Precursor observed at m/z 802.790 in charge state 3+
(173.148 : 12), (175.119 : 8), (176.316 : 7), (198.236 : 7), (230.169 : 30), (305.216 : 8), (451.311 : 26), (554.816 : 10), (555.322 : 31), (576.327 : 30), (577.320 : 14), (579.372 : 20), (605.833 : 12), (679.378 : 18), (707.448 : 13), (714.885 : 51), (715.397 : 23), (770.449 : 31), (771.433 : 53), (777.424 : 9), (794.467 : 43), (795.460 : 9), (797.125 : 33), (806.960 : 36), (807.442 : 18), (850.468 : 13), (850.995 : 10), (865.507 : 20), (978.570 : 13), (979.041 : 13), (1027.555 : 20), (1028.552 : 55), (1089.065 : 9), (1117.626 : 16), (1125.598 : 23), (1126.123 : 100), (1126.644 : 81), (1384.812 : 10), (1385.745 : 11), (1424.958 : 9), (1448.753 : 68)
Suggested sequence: [+304.2071]-EK[+304.2071]QDTFALASQQK[+304.2071]
Confidence in the match: very high
Mods: a TMTpro tag on the N-terminus, a TMTpro tag on K2 and a TMTpro tag on K13; Share of listed intensity explained: 37%; Bond coverage: 8 of 12; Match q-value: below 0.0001; Neutral mass: 2405.348 Da; Order not shown by the fragments: E1-D4, T5-F6
Fragment annotation:
- 771.433: b8^2
- 714.885: b7^2
- 794.467: y4
- 806.960: b9^2
- 797.125: parent-17^3
- 555.322: b4^2
- 451.311: y1
- 579.372: y2
- 865.507: y5
- 679.378: b6^2
- 850.468: b10^2
- 707.448: y3
- 978.570: y12-17^2
- 777.424: y4-17

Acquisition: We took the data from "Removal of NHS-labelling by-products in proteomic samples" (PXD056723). The study's record names Homo sapiens and Bos taurus. The study develops a post-labelling treatment to reverse over-labelling of serine, threonine and tyrosine residues by NHS-ester isobaric (TMT) reagents, aiming to improve identification and quantitation. A BSA/casein digest was treated with methanol, ammonium hydroxide, hydroxylamine or methylamine, and TMTpro-labelled Expi293 human cell peptides were quenched with Tris, hydroxylamine or methylamine, then pooled and phospho-enriched to test compatibility with phosphopeptides. Sample details: strain: Expi293; material: cell line tryptic peptides; treatment: Tris quench. The proteins underwent trypsin digestion. Fragmentation by HCD; spectra measured on Orbitrap Ascend.